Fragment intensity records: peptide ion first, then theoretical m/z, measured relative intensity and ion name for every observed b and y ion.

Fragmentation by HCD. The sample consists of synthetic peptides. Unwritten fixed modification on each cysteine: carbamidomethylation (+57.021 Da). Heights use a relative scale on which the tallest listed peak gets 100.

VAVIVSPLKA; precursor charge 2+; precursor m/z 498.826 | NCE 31
171.113 100 b2
218.150 26 y2
270.181 59 b3
331.234 3 y3
364.239 3 y7(2+)
383.265 16 b4
413.773 1 y8(2+)
428.287 65 y4
482.334 4 b5
515.319 56 y5
614.387 73 y6
727.471 59 y7
826.540 44 y8
897.577 20 y9

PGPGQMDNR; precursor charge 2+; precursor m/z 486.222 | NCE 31
155.081 34 b2
175.119 7 y1
252.134 3 b3
289.162 73 y2
309.156 4 b4
404.189 12 y3
409.185 100 y7(2+)
437.214 4 b5
437.695 27 y8(2+)
535.229 33 y4
663.288 18 y5
683.282 19 b7
720.309 57 y6
817.362 49 y7
874.384 83 y8

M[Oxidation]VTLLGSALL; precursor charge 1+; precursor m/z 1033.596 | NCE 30
245.186 12 y2
247.111 91 b2
461.243 100 b4
573.361 11 y6
574.327 68 b5
631.348 35 b6
718.380 17 b7
789.417 27 b8
902.502 19 b9

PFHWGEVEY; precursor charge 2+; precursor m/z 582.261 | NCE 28
182.081 100 y1
311.124 16 y2
377.669 32 b6(2+)
382.187 29 b3
410.192 5 y3
427.203 42 b7(2+)
491.725 86 b8(2+)
568.267 18 b4
596.256 1 y5
625.288 8 b5
754.331 76 b6
782.336 4 y6
853.399 89 b7
919.394 2 y7
982.442 84 b8
1066.463 2 y8

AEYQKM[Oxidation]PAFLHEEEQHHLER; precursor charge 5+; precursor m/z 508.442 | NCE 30
175.119 13 y1
201.087 40 b2
277.656 26 y4(2+)
304.162 5 y2
346.185 14 y5(2+)
410.215 6 y6(2+)
417.246 28 y3
448.541 34 y10(3+)
474.736 3 y7(2+)
486.236 9 y11(3+)
492.209 4 b4
535.259 24 y12(3+)
539.257 11 y8(2+)
554.305 33 y4
558.938 12 y13(3+)
591.289 100 y14(3+)
603.779 25 y9(2+)
640.300 12 y15(3+)
672.308 67 y10(2+)
682.999 25 y16(3+)
691.363 11 y5
728.850 24 y11(2+)
802.384 31 y12(2+)
837.903 11 y13(2+)
886.429 38 y14(2+)
1077.507 5 y8

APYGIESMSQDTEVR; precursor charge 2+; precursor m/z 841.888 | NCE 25
169.097 31 b2
175.119 15 y1
274.187 22 y2
332.160 23 b3
389.182 38 b4
403.230 14 y3
502.266 49 b5
504.278 25 y4
619.305 13 y5
631.309 37 b6
718.341 11 b7
747.363 15 y6
757.843 28 y13(2+)
806.370 90 y14(2+)
834.395 55 y7
849.381 18 b8
965.436 30 y8
1052.468 80 y9
1179.499 13 b11
1181.510 100 y10
1351.616 52 y12
1409.589 7 b13
1514.679 23 y13

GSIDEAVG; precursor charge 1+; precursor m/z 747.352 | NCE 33
145.061 27 b2
175.108 33 y2
246.145 9 y3
258.145 21 b3
373.172 100 b4
375.187 7 y4
502.214 40 b5
573.251 60 b6
672.320 12 b7

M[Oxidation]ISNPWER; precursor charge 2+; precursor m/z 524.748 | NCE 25
175.119 6 y1
261.127 32 b2
294.150 6 y4(2+)
304.162 4 y2
348.159 9 b3
462.202 7 b4
490.241 4 y3
587.294 40 y4
701.337 20 y5
788.369 100 y6
901.453 8 y7